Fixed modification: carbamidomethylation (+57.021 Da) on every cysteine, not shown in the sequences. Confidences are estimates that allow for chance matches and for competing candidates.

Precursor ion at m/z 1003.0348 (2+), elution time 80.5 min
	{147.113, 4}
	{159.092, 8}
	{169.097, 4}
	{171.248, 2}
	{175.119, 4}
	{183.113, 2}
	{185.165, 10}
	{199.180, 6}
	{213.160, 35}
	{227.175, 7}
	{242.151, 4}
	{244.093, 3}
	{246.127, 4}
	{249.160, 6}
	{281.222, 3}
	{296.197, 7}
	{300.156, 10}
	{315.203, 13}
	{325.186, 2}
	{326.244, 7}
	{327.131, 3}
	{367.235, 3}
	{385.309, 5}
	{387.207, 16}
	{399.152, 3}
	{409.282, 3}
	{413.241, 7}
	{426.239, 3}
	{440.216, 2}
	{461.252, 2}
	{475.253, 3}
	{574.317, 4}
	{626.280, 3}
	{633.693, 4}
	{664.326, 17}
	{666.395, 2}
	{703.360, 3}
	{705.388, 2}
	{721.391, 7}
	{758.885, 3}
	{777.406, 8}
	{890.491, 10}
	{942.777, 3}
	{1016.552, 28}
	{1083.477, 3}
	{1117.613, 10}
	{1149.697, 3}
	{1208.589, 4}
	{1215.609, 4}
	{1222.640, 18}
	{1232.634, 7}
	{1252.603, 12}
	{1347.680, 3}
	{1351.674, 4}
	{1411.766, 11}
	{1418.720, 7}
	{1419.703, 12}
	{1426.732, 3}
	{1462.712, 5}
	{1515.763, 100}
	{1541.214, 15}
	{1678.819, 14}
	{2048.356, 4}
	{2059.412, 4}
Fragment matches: 147.113 [y1] | 475.253 [y5] | 574.317 [y6] | 721.391 [y7] | 461.252 [y9^2] | 1252.603 [y12] | 1351.674 [y13] | 300.156 [b3] | 413.241 [b4] | 1462.712 [y14-NH3]
Ranked matches:
1) EGIIIQVTDDTVFVDVGGK	90%
Modified residues: none; Calculated mass: 2004.0415 Da; Intensity explained: 11%; Cleavages seen: 9 of 18; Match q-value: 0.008; Protein match: Cytidylate kinase (rpsA, A0A0B7GP67); Stretches of unproven order: E1-I3, I5-Q6, T8-D10, T11-V12, D15-G18
Likely co-fragmented peptide: VLIYPADDNLLIWTAMR [z=2] - 175.119 [y1] | 213.160 [b2] | 326.244 [b3] | 664.326 [y5] | 777.406 [y6] | 890.491 [y7] | 1117.613 [y9] | 1347.680 [y11] | 1515.763 [y13] | 1678.819 [y14]

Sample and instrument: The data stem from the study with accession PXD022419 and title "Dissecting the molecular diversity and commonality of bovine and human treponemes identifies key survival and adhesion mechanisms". Sample details: organism: Treponema phagedenis; material: cell pellet. The peptides come from proteins digested with trypsin. Spectra were acquired on Q Exactive.